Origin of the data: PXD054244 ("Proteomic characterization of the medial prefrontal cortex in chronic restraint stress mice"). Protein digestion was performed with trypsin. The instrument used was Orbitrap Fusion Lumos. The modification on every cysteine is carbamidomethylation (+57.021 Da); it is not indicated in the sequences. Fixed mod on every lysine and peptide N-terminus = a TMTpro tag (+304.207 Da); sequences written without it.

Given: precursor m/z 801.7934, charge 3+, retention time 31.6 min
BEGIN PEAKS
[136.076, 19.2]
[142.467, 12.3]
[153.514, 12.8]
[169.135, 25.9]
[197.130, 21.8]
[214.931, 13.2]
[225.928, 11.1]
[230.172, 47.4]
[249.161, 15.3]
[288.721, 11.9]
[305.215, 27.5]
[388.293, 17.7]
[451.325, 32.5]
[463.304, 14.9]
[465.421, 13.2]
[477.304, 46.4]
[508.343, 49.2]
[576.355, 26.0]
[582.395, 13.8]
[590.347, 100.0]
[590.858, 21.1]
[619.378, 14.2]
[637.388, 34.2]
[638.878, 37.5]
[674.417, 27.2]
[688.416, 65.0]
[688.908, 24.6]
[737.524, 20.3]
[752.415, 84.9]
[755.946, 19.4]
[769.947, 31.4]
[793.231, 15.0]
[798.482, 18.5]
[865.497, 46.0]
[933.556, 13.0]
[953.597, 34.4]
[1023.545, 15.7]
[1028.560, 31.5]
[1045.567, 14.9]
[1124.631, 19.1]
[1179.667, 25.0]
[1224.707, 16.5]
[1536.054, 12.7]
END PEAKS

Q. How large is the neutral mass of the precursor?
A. 2402.358 Da = 3 × (m/z − 1.00728).

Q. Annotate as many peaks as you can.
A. 136.076: Y immonium | 169.135: int. PV-CO | 197.130: int. PV | 305.215: whole tag | 451.325: y1 | 477.304: b3++ | 508.343: y2 | 590.347: b5++ | 619.378: y3-H2O | 637.388: y3 | 638.878: b6++ | 688.416: b7++ | 737.524: b1 | 752.415: y4 | 769.947: b8++ | 865.497: y5 | 953.597: b3 | 1028.560: y6 | 1224.707: y8

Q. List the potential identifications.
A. KSEPEPVYIDEGK (confidence 99%)